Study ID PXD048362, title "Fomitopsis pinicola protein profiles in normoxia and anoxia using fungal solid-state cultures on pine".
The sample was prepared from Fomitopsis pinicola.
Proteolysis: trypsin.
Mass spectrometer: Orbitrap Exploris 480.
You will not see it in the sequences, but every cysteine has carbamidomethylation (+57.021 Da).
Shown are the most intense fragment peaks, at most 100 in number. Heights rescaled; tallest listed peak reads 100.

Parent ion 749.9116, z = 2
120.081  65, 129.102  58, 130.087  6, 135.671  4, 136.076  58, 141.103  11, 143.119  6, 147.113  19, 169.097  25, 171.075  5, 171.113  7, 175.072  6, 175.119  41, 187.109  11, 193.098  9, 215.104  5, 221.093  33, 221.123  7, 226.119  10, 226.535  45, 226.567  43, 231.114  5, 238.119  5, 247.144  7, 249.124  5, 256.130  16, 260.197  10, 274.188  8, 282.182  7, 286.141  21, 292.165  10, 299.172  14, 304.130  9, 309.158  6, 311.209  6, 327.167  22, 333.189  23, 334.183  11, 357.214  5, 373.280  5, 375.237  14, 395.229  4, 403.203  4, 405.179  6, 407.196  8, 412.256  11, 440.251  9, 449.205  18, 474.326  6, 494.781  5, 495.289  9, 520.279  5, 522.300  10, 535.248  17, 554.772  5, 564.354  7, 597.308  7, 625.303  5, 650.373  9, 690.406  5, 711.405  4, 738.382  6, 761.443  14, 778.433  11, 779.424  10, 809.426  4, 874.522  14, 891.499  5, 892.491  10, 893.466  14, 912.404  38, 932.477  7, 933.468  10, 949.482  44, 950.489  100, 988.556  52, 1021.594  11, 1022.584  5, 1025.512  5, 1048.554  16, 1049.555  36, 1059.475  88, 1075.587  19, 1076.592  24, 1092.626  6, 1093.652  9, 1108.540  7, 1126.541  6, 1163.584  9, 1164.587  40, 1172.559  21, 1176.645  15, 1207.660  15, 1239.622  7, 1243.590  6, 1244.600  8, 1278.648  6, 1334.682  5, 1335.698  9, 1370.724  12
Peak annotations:
  147.113 y1 +K
  260.197 y2 +I
  373.280 y3 +L
  474.326 y4 +T
  690.406 y6 +SE
  761.443 y7 +A
  874.522 y8 +L
  1021.594 y9 +F
  1092.626 y10 +A
  1207.660 y11 +D
  1370.724 y12 +Y
  292.165 b2 +KY
  407.196 b3 +D
  625.303 b5 +AF
  738.382 b6 +L
  809.426 b7 +A
  1025.512 b9 +SE
  1126.541 b10 +T
  1239.622 b11 +L
  129.102 y1-H2O
  130.087 y1-NH3
  1075.587 y10-NH3
  1108.540 b10-H2O
  554.772 b10-H2O++
  1334.682 b12-H2O
  1335.698 b12-NH3
  597.308 a5
  120.081 F immonium
  136.076 Y immonium
  1076.592 y10-NH3 isotope
Assignment: KYDAFLASETLIK, probability 0.99
Modified residues: none | Elemental formula: C70H111N15O21 | Calculated mass: 1497.8079 Da | Error: +0.5 ppm | Bond coverage: 11 of 12 | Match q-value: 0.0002 | Source protein: Ribosomal protein (FOMPIDRAFT_1023591, S8EC97) | Position in protein: 107-119 | Observed mass: 1497.809 Da
Further peaks fit a co-eluting peptide: TGPAIFYVDSDGTR/2 at m/z 749.86, with y1 175.119, b3 256.130, b4 327.167, y3 333.189, b5 440.251, y5 535.248, y8 912.404, y9 1059.475, y10 1172.559, y11 1243.590